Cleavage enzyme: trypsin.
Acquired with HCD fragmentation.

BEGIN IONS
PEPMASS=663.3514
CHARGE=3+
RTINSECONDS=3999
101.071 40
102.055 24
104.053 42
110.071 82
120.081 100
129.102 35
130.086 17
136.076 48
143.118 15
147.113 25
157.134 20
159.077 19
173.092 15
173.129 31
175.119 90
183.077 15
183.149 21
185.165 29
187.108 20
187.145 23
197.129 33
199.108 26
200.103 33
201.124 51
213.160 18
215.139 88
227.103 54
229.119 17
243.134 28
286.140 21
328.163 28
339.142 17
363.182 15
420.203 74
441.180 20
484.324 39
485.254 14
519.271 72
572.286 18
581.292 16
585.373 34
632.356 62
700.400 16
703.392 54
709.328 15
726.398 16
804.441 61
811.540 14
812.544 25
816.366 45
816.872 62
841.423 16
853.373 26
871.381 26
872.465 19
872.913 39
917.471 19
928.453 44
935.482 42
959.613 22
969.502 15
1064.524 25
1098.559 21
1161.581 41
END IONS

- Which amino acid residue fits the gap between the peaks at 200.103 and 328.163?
  Gap 128.060: glutamine (Q), residue mass 128.059.

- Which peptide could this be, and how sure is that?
  * AQQLTLTAPEMTALVGGMR (0.99)

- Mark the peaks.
  101.07 imm. Q | 102.06 imm. E | 104.05 imm. M | 175.12 y1 | 183.08 b2-NH3 | 200.10 b2 | 328.16 b3 | 363.18 y3 | 420.20 y4 | 519.27 y5 | 572.29 y11-H2O++ | 581.29 y11++ | 632.36 y6 | 703.39 y7 | 804.44 y8 | 917.47 y9-H2O | 935.48 y9 | 1064.52 y10 | 1161.58 y11
Apparently also in the isolation window: LDGLSDAFSVFR/2 at m/z 663.84, with 229.12 b2 | 286.14 b3 | 726.40 y6 | 841.42 y7 | 928.45 y8 | 1098.56 y10